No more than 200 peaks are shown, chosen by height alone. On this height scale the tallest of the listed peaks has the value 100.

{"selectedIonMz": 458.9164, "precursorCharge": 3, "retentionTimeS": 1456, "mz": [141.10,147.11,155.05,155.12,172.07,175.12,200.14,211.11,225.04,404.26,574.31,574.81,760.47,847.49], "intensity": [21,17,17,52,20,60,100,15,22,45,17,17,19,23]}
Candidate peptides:
#1 NIGNESDIKTRK [0.90]
Modifications: none; Precursor mass error: +0.8 ppm; Intensity explained: 62%; Bonds covered: 5 of 11; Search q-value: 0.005; Protein match: Ribonuclease L (RNASEL, A0A9L0RM21); Protein positions: 598-609
Ion assignments:
y_1: 147.11
int. GN: 172.07
a_2: 200.14
b_2-17: 211.11
y_3: 404.26
y_10^2+: 574.31
y_10^2+ iso1: 574.81
y_6: 760.47
y_7: 847.49

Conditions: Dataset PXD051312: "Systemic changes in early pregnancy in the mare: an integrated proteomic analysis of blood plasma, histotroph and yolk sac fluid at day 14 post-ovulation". Source species: Equus caballus. Proteins were cut into peptides with trypsin. Peptide fragmentation: HCD.